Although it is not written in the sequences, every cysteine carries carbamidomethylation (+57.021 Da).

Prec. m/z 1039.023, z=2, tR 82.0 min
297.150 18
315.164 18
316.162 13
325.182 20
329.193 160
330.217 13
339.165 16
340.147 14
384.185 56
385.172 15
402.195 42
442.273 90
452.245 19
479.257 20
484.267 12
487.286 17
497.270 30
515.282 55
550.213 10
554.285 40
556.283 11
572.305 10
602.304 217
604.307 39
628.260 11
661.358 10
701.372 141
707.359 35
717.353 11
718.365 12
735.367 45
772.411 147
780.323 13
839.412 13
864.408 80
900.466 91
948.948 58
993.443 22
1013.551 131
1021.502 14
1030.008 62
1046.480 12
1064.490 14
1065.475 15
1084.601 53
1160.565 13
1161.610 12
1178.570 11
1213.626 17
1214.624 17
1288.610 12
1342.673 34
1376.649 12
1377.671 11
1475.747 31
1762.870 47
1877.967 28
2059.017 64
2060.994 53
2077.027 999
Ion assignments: 329.193 is y3+ +PGR | 442.273 is y4+ +L | 602.304 is y5+ +C | 701.372 is y6+ +V | 772.411 is y7+ +A | 900.466 is y8+ +Q | 1013.551 is y9+ +L | 1084.601 is y10+ +A | 1213.626 is y11+ +E | 1342.673 is y12+ +E | 1762.870 is y16+ | 315.164 is b3+ +NSI | 402.195 is b4+ +S | 515.282 is b5+ +L | 572.305 is b6+ +G | 735.367 is b7+ +Y | 864.408 is b8+ +E | 993.443 is b9+ +E | 1064.490 is b10+ +A | 1376.649 is b13+ +LQA | 1475.747 is b14+ +V | 297.150 is b3-H2O+ | 384.185 is b4-H2O+ | 385.172 is b4-NH3+ | 497.270 is b5-H2O+ | 554.285 is b6-H2O+ | 717.353 is b7-H2O+ | 1046.480 is b10-H2O+ | 1288.610 is b12-NH3+ | 487.286 is a5+ | 1030.008 is precursor-H2O++ | 2077.027 is precursor+ | 1214.624 is y11+ 13C
Top hit: NSISLGYEEALQAVCLPGR
Chance of being right: 99%
Other contenders: none
Modified residues: only the fixed ones
Chemical formula: C89H145N25O30S
Matched intensity: 83%
Bonds covered: 14 of 18
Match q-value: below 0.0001
Neutral mass: 2076.031 Da
Order taken from the database: N1-I3, P17-R19

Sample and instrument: The proteins had been digested by trypsin. The instrument was timsTOF Pro.